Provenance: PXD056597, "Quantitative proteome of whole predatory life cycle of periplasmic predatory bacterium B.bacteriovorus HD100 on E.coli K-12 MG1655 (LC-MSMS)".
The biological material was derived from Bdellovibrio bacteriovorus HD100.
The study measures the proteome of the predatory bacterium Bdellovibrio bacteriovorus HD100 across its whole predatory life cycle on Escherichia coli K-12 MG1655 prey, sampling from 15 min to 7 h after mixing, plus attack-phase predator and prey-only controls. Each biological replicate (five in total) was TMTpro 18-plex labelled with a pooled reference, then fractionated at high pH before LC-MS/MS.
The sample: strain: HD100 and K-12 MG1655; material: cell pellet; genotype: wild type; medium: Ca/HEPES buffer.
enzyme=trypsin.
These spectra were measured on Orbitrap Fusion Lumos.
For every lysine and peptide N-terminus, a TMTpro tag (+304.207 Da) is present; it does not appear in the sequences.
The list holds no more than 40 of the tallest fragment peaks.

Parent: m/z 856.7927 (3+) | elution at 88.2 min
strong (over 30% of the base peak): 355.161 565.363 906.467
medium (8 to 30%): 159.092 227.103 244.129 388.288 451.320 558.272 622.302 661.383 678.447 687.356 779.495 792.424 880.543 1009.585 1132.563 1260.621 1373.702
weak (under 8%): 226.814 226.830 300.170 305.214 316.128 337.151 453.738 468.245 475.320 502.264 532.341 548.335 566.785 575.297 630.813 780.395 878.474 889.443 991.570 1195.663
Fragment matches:
- 451.320: y1 +K
- 565.363: y2 +N
- 678.447: y3 +L
- 779.495: y4 +T
- 880.543: y5 +T
- 1009.585: y6 +E
- 1195.663: y7 +W
- 475.320: b2 +GL
- 532.341: b3 +G
- 661.383: b4 +E
- 792.424: b5 +M
- 906.467: b6 +N
- 1132.563: b8 +PE
- 1260.621: b9 +Q
- 1373.702: b10 +L
- 548.335: y2-NH3
- 991.570: y6-H2O
- 889.443: b6-NH3
- 878.474: a6
- 227.103: internal PE
- 300.170: internal LW
- 316.128: internal WE
- 337.151: internal PEQ-H2O
- 355.161: internal PEQ
- 468.245: internal PEQL
- 159.092: imm W
- 305.214: tag ion
Possible peptides:
1. GLGEMNPEQLWETTLNK, probability 0.99
Modifications: only the fixed ones | Elemental formula: C101[13C]14H184N24[15N]4O35S | Precursor mass error: +0.5 ppm | Matched intensity: 84% | Bonds covered: 14 of 16 | From protein: DNA gyrase subunit B (gyrB, Q6MRR8) | Precursor neutral mass: 2567.356 Da